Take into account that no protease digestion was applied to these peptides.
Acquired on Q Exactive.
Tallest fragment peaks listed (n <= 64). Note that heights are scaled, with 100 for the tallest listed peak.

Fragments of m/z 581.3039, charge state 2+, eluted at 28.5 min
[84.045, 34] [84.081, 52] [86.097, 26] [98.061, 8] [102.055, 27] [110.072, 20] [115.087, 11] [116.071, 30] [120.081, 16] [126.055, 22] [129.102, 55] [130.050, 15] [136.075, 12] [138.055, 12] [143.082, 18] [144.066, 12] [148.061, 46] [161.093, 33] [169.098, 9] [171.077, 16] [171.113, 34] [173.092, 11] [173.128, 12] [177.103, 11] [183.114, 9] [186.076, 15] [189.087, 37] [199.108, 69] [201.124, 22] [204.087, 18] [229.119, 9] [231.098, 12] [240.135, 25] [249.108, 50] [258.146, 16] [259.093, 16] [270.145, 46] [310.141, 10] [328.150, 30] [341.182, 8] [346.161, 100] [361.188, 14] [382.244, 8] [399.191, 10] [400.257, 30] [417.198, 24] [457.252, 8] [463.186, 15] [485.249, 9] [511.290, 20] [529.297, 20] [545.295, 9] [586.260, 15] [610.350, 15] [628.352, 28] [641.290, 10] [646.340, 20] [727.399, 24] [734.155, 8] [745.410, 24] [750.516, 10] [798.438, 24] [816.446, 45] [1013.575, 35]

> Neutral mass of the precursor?
The neutral mass is 1160.593 Da, from (m/z − 1.00728) × 2.

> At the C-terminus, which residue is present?
E (glutamate).

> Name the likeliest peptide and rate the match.
STVEKTVAPTE
Probability correct: 99%

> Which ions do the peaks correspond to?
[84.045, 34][Imm-E-H2O] [84.081, 52][Imm-K-NH3] [86.097, 26][none] [98.061, 8][none] [102.055, 27][Imm-E] [110.072, 20][none] [115.087, 11][none] [116.071, 30][none] [120.081, 16][none] [126.055, 22][none] [129.102, 55][none] [130.050, 15][y1-H2O] [136.075, 12][none] [138.055, 12][none] [143.082, 18][none] [144.066, 12][none] [148.061, 46][y1] [161.093, 33][a2] [169.098, 9][none] [171.077, 16][b2-H2O] [171.113, 34][none] [173.092, 11][none] [173.128, 12][none] [177.103, 11][none] [183.114, 9][none] [186.076, 15][none] [189.087, 37][b2] [199.108, 69][none] [201.124, 22][none] [204.087, 18][none] [229.119, 9][none] [231.098, 12][y2-H2O] [240.135, 25][none] [249.108, 50][y2] [258.146, 16][none] [259.093, 16][none] [270.145, 46][b3-H2O] [310.141, 10][none] [328.150, 30][y3-H2O] [341.182, 8][none] [346.161, 100][y3] [361.188, 14][none] [382.244, 8][none] [399.191, 10][b4-H2O] [400.257, 30][internal-KTVA] [417.198, 24][b4] [457.252, 8][b9++] [463.186, 15][none] [485.249, 9][none] [511.290, 20][none] [529.297, 20][none] [545.295, 9][b5] [586.260, 15][none] [610.350, 15][none] [628.352, 28][none] [641.290, 10][none] [646.340, 20][b6] [727.399, 24][b7-H2O] [734.155, 8][none] [745.410, 24][b7] [750.516, 10][none] [798.438, 24][b8-H2O] [816.446, 45][b8] [1013.575, 35][none]

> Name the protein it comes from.
Immunoglobulin lambda-1 light chain (P0DOX8), residues 204 to 214; the same sequence is also encoded elsewhere (other genes: 4).

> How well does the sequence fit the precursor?
With a calculated m/z of 581.3035, the error comes to +0.7 ppm.

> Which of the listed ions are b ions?
b2, b4, b5, b6, b7, b8 and b9.